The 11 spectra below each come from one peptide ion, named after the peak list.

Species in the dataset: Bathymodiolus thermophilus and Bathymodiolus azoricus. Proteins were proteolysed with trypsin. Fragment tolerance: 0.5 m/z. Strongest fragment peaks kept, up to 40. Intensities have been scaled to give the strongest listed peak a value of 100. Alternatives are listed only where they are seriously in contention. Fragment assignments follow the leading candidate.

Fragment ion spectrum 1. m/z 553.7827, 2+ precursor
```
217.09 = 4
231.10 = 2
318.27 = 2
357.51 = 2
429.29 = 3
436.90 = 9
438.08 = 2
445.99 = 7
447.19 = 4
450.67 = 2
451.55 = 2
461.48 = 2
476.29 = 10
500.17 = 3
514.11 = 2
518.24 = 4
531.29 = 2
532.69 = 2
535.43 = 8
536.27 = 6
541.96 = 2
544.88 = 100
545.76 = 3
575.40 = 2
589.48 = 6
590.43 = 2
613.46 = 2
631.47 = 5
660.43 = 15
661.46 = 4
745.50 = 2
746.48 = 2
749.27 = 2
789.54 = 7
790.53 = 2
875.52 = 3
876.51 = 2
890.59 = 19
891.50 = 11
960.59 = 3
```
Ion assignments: b2 = 217.09, b3 = 318.27, b4-H2O = 429.29, y8-H2O 2+ = 436.90, y8 2+ = 445.99, y4 = 476.29, b5-H2O = 500.17, b5 = 518.24, precursor-H2O 2+ = 544.88, y5 = 589.48, y5 M+1 = 590.43, b6-H2O = 613.46, b6 = 631.47, y6 = 660.43, y6 M+1 = 661.46, b7 = 746.48, y7 = 789.54, y7 M+1 = 790.53, y8 = 890.59, y8 M+1 = 891.50, b9 = 960.59
Peptide matches:
- TDTEAIDLTK, probability 0.99
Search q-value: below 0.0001
Order taken from the database: T1-D2, L8-T9

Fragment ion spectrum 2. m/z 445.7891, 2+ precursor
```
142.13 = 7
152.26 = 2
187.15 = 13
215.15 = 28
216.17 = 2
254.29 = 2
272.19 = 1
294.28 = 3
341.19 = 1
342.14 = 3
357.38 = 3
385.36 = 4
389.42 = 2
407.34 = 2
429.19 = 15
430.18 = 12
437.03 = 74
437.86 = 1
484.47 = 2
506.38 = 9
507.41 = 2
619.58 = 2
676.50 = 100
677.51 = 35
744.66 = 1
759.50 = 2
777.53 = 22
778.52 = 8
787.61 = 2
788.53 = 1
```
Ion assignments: a2 = 187.15, b2 = 215.15, b3 = 272.19, y2 = 294.28, a4 = 357.38, b4 = 385.36, y3 = 407.34, precursor-H2O 2+ = 437.03, b5 = 484.47, y4 = 506.38, y4 M+1 = 507.41, y6 = 676.50, y6 M+1 = 677.51, y7-H2O = 759.50, y7 = 777.53, y7 M+1 = 778.52
Peptide matches:
- ITGIVIFK, probability 0.99
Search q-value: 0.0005
Order taken from the database: F7-K8

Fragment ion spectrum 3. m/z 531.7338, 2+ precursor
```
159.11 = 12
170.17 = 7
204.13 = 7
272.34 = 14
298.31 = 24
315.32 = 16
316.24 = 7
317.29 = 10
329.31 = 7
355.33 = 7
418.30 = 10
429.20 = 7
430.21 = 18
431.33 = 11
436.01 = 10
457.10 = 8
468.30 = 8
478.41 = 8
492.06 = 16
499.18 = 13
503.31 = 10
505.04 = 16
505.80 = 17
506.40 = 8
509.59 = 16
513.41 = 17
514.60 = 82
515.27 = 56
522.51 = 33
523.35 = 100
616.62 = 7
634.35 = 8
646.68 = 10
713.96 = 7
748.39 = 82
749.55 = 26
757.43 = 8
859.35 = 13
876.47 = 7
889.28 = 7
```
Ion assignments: b2-NH3 = 298.31, b2 = 315.32, y6 2+ = 317.29, y4 = 418.30, b3 = 430.21, precursor-H2O 2+ = 522.51, y7 = 748.39, y7 M+1 = 749.55, y8-NH3 = 859.35, y8 = 876.47
Peptide matches:
- WQDQSGADR, probability 0.99
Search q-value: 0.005
Order taken from the database: Q4-S5, G6-R9

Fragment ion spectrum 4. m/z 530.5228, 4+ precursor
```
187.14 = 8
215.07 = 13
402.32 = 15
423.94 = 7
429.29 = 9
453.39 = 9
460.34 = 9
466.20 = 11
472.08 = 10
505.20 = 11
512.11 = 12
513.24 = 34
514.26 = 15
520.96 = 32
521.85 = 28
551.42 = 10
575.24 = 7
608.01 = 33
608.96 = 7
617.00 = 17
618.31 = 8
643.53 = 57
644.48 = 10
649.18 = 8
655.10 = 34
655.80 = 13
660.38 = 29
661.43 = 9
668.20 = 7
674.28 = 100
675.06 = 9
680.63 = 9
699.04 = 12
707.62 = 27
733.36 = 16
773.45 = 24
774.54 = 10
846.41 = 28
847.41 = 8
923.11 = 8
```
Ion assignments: b9 2+ = 453.39, y12 3+ = 472.08, y9 2+ = 551.42, b6 = 575.24, y10 2+ = 608.01, y16 3+ = 617.00, y11 2+ = 643.53, y17 3+ = 655.10, y18 3+ = 674.28, y12 2+ = 707.62, b17 2+ = 923.11
Peptide matches:
- VGDSESMQAIDRVEVIDKK, probability 0.99
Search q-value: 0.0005
Order taken from the database: S4-S6, D11-D17

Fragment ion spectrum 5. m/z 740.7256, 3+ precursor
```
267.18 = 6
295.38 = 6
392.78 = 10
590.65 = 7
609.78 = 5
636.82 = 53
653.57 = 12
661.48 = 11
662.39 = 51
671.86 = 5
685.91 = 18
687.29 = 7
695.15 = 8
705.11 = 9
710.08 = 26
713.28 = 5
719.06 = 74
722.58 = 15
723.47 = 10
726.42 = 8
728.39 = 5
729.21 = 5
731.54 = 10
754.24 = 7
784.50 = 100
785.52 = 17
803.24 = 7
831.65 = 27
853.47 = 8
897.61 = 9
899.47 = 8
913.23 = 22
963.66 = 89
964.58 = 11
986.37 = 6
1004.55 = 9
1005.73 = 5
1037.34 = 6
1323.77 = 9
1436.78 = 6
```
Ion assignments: y5 2+ = 267.18, y8 2+ = 392.78, b11-H2O 2+ = 653.57, y12 2+ = 661.48, b11 2+ = 662.39, y7 = 687.29, b12-H2O 2+ = 710.08, b12 2+ = 719.06, y8 = 784.50, y8 M+1 = 785.52, y9 = 897.61, b8 = 899.47, b11 = 1323.77, b12 = 1436.78
Peptide matches:
- SLNQNQTIFNYLPGPVSISK, probability 0.90
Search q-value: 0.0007
Order taken from the database: S1-I8, F9-Y11, G14-P15, V16-K20

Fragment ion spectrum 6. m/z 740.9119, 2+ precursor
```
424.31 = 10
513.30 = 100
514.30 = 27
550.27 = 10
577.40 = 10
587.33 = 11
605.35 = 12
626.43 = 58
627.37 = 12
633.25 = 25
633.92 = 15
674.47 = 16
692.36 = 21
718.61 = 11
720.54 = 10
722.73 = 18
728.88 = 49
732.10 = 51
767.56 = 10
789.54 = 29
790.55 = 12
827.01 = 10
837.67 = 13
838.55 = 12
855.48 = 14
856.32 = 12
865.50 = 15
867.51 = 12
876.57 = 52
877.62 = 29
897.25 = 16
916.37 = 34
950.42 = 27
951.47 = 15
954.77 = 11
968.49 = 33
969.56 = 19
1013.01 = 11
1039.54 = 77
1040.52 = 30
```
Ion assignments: b5-H2O = 424.31, y5 = 513.30, y5 M+1 = 514.30, b6-H2O = 587.33, b6 = 605.35, y6 = 626.43, y6 M+1 = 627.37, b7 = 692.36, precursor-H2O 2+ = 732.10, y7 = 789.54, y7 M+1 = 790.55, b8 = 855.48, y8 = 876.57, y8 M+1 = 877.62, b9-H2O = 950.42, b9-H2O M+1 = 951.47, b9 = 968.49, b9 M+1 = 969.56, y9 = 1039.54, y9 M+1 = 1040.52
Peptide matches:
- LASGLYSYLPAGLR, probability 0.90
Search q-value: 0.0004
Order taken from the database: L1-L5, P10-R14

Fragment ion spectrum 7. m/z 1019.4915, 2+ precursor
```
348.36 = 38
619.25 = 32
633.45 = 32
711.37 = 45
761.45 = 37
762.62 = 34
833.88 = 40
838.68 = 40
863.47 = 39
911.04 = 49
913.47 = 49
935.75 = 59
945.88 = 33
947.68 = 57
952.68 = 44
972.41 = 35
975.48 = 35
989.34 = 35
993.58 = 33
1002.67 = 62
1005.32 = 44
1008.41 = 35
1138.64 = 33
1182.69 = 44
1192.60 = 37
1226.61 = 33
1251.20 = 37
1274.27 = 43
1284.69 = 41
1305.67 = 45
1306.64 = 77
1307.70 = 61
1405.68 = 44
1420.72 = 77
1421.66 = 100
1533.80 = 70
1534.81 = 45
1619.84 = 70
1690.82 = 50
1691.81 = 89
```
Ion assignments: y3 = 348.36, y6 = 633.45, y7 = 761.45, y8 = 947.68, y12 = 1305.67, b12 = 1405.68, y13 = 1420.72, y14 = 1533.80, y14 M+1 = 1534.81, b14 = 1619.84, b15 = 1690.82
Peptide matches:
- VEYILDGGDEWQTLASNK, probability 0.90
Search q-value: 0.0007
Order taken from the database: V1-I4, G7-E10, T13-L14, S16-K18

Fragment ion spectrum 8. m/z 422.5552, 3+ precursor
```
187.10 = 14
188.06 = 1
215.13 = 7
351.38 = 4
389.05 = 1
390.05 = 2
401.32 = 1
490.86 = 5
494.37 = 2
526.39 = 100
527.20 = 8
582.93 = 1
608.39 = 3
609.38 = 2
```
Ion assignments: a2 = 187.10, b2 = 215.13, y10 3+ = 351.38, y9 2+ = 490.86, y10 2+ = 526.39
Peptide matches:
- TIAM[Oxidation]GSSEGLKR, probability 0.90
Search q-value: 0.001
Order taken from the database: T1-I2, M4-R12

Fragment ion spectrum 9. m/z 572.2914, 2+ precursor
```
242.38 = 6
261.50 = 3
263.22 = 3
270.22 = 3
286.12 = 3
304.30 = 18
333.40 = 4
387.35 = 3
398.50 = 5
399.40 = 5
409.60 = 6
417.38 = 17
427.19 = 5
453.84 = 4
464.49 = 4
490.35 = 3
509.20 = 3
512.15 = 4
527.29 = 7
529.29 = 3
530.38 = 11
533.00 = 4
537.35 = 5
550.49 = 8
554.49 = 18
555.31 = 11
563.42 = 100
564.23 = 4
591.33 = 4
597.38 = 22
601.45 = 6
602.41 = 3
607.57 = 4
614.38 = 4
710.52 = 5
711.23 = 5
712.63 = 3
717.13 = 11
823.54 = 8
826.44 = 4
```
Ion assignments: y2 = 304.30, a4 = 387.35, y3-H2O = 399.40, y3 = 417.38, y4 = 530.38, precursor-H2O 2+ = 563.42, b6-NH3 = 597.38, y5 = 601.45, b6 = 614.38, b7-NH3 = 710.52, b8-NH3 = 823.54, y7-H2O = 826.44
Peptide matches:
- QGNDQALIER, probability 0.90
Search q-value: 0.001
Order taken from the database: Q1-Q5, E9-R10

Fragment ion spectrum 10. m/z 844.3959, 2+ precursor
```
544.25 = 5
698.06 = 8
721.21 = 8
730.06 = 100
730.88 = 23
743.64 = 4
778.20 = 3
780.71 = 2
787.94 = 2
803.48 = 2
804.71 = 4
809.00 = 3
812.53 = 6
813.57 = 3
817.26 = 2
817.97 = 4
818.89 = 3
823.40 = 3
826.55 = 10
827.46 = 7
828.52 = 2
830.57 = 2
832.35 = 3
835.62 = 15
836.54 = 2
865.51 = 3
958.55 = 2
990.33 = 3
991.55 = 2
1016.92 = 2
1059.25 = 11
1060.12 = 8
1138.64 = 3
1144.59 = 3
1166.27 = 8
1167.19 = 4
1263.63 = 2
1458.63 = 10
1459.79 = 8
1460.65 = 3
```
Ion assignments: y4 = 544.25, b7 = 698.06, y12 2+ or y5 = 730.06, a8 = 817.26, precursor-H2O 2+ = 835.62, b9 = 958.55, y7 = 990.33, b10 = 1144.59, y12 = 1458.63, y12 M+1 = 1459.79
Peptide matches:
- TQPNSGIM[Oxidation]LWSM[Oxidation]YK, probability 0.85
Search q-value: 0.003
Order taken from the database: T1-Q2, P3-I7, M8-L9, S11-K14

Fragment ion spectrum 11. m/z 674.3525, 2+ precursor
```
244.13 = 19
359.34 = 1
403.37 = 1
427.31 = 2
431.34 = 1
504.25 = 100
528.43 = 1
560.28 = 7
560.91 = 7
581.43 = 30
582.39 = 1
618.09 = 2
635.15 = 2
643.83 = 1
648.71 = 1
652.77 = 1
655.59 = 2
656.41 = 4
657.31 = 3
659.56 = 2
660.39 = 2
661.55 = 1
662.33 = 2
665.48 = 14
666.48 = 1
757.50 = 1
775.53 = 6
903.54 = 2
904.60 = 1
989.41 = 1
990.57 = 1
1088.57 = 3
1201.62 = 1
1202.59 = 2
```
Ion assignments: y10 2+ = 560.28, precursor-H2O 2+ = 665.48, y7 = 775.53, y8 = 903.54, y8 M+1 = 904.60, b10 = 1088.57, b11 = 1201.62
Peptide matches:
- LDSEKDTAEVLK, probability 0.90
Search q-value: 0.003
Order taken from the database: L1-D2, S3-E4, D6-V10